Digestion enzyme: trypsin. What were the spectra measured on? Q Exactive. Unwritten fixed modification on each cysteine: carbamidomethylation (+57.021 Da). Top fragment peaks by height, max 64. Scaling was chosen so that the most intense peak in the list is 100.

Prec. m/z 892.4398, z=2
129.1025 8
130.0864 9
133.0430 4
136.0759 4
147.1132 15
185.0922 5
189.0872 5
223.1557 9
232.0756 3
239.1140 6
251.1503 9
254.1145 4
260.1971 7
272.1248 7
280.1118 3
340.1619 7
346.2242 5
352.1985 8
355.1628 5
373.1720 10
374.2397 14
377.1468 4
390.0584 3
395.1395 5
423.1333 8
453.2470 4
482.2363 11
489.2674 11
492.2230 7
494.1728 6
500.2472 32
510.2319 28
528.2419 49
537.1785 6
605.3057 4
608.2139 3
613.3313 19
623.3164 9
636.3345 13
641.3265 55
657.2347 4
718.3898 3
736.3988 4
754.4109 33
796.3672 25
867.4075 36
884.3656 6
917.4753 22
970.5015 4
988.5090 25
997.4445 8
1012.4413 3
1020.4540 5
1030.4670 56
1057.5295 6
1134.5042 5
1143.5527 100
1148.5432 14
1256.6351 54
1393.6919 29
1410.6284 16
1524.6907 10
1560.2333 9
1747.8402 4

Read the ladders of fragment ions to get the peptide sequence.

With a charge of 2+, the precursor at m/z 892.4398 amounts to 1782.865 Da as a neutral molecule.

y series, read from the C-terminus, starting from water plus a proton (19.018):
y1 147.1132: +128.0954 = K
y2 260.1971: +113.0839 = L/I
y3 374.2397: +114.0426 = N
y4 489.2674: +115.0277 = D
y5 636.3345: +147.0671 = F
y6 796.3672: +160.0327 = C(+57.02)
y7 867.4075: +71.0403 = A
y8 1030.4670: +163.0595 = Y
y9 1143.5527: +113.0857 = L/I
y10 1256.6351: +113.0824 = L/I
y11 1393.6919: +137.0568 = H
Intact peptide (MH+) less the final y ion: 390.18 = a gap of unknown composition

From a start of one proton (1.007), the b ions read from the N-terminal end:
b2 189.0872: +188.0799 = a gap, perhaps G + M, or S + T
b? 528.2419: +339.1547 = a gap of unknown composition
b? 641.3265: +113.0846 = L/I
b? 754.4109: +113.0844 = L/I
b? 917.4753: +163.0644 = Y
b? 988.5090: +71.0337 = A
b? 1148.5432: +160.0342 = C(+57.02)
b? 1410.6284: +262.0852 = a gap, perhaps D + F, or M + M
b? 1524.6907: +114.0623 = N
Going from the last b ion to the whole peptide (MH+ minus water): 241.17 = a gap, perhaps K + L/I

b 189.0872 plus y 1393.6919 differs from the neutral mass plus two protons by 202.10 = a gap consistent with T + T

The steps fix <188.0799><202.10>HLLYACFDNLK, where a mass stands for residues that they leave open. L is written for L/I.

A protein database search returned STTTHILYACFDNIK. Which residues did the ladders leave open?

ST accounts for the 188.0799 gap (calc. 188.080).
TT accounts for the 202.10 gap (calc. 202.095).
Whole peptide: calculated 1782.861 Da, measured 1782.865.

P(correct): 99%
Peaks accounted for: 147.1132 is y1, 260.1971 is y2, 374.2397 is y3, 489.2674 is y4, 636.3345 is y5, 796.3672 is y6, 867.4075 is y7, 1030.4670 is y8, 1143.5527 is y9, 1256.6351 is y10, 1393.6919 is y11, 189.0872 is b2, 528.2419 is b5, 641.3265 is b6, 754.4109 is b7, 917.4753 is b8, 988.5090 is b9, 1148.5432 is b10, 1410.6284 is b12, 1524.6907 is b13, 129.1025 is y1-18, 130.0864 is y1-17, 272.1248 is b3-18, 373.1720 is b4-18, 510.2319 is b5-18, 623.3164 is b6-18, 736.3988 is b7-18, 970.5015 is b9-18, 500.2472 is a5, 613.3313 is a6, 223.1557 is int(HI-28), 232.0756 is int(AC), 239.1140 is int(TH), 251.1503 is int(HI), 340.1619 is int(TTH), 352.1985 is int(THI), 377.1468 is int(FDN), 395.1395 is int(YAC), 423.1333 is int(CFD), 453.2470 is int(TTHI), 494.1728 is int(ACFD), 537.1785 is int(CFDN), 133.0430 is C(cam) immonium, 136.0759 is Y immonium